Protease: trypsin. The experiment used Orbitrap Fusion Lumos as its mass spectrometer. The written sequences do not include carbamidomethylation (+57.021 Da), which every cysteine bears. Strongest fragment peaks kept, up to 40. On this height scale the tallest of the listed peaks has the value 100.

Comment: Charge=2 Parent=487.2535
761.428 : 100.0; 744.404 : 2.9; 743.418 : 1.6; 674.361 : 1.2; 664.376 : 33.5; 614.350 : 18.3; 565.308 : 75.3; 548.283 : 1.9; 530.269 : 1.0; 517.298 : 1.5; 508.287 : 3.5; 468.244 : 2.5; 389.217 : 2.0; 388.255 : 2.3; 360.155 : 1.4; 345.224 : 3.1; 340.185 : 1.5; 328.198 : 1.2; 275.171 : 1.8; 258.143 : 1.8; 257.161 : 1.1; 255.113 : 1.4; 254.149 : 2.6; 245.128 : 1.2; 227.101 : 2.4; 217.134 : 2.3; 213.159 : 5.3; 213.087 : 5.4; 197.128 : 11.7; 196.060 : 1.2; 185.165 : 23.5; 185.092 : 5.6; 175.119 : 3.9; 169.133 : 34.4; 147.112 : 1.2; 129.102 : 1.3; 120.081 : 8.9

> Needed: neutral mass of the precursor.
By the relation M = (m/z − 1.00728) × 2, M is 972.492 Da.

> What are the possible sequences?
DPFPEIQK
Estimated probability: 99%

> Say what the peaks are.
m/z 120.081: Imm-F
m/z 129.102: y1-H2O
m/z 147.112: y1
m/z 185.092: a2
m/z 213.087: b2
m/z 217.134: internal PF-CO
m/z 227.101: internal PE
m/z 245.128: internal PF
m/z 257.161: y2-H2O
m/z 258.143: y2-NH3
m/z 275.171: y2
m/z 340.185: internal PEI
m/z 360.155: b3
m/z 388.255: y3
m/z 468.244: internal PEIQ
m/z 517.298: y4
m/z 614.350: y5

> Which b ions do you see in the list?
b2 and b3.

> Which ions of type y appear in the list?
y1, y2, y3, y4 and y5.